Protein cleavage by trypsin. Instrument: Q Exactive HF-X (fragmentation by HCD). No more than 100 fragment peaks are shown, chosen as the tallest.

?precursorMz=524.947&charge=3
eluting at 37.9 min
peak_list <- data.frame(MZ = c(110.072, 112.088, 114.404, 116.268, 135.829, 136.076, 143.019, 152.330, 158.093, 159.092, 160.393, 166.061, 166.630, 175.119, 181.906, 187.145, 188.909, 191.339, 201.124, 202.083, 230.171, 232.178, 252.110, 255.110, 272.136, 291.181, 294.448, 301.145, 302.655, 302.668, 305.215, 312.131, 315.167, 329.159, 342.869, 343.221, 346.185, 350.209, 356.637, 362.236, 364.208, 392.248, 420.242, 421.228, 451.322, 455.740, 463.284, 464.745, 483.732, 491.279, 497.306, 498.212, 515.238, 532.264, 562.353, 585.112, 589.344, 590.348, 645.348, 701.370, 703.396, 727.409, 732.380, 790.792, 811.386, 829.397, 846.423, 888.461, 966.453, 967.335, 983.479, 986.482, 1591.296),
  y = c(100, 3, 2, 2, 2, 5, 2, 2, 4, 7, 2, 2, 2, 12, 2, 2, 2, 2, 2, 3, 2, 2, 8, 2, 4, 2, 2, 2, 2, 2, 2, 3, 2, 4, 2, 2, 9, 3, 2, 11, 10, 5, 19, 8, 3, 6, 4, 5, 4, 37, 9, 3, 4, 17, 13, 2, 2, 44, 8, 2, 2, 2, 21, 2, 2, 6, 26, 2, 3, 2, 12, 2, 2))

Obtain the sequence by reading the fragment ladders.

Charge 3+ and m/z 524.947 put the neutral mass of the precursor at 1571.819 Da.

y series, read from the C-terminus, starting from water plus a proton (19.018):
y1 175.119: +156.101 = R
y3 346.185: +171.066 = maybe G + N; order not shown
y4 532.264: +186.079 = W
y5 645.348: +113.084 = L/I
y6 732.380: +87.032 = S
y7 846.423: +114.043 = N
y8 983.479: +137.056 = H
Beyond the last y ion, up to the whole peptide (MH+): 589.35 = maybe E + R, or V + W, after taking off the terminal +304.21; order not shown

The b ions, taken from the N-terminus, build up from a proton (1.007):
b1 420.242: +419.235 = D with the terminal +304.21
b2 491.279: +71.037 = A
b3 590.348: +99.069 = V
b4 727.409: +137.061 = H

Result: (+304.21)-DAVHNSLW<171.066>R, incomplete where a mass is shown. Mass does not tell L from I, so L stands for either.

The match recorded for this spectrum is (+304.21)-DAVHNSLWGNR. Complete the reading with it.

171.066 Da is GN, whose residues add up to 171.064.
Calculated mass 1571.813 Da; observed 1571.819 Da.

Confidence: high
Fragment ions: 175.119: y1, 346.185: y3, 532.264: y4, 645.348: y5, 732.380: y6, 846.423: y7, 983.479: y8, 420.242: b1, 491.279: b2, 590.348: b3, 727.409: b4, 364.208: b4++, 421.228: b5++, 464.745: b6++, 158.093: y1-NH3, 272.136: y2-NH3, 329.159: y3-NH3, 515.238: y4-NH3, 829.397: y7-NH3, 966.453: y8-NH3, 483.732: y8-NH3++, 455.740: b6-H2O++, 392.248: a1, 463.284: a2, 562.353: a3, 201.124: int(SL), 202.083: int(NS), 252.110: int(HN), 315.167: int(NSL), 110.072: immonium H, 112.088: immonium R-NH3, 159.092: immonium W, 305.215: whole tag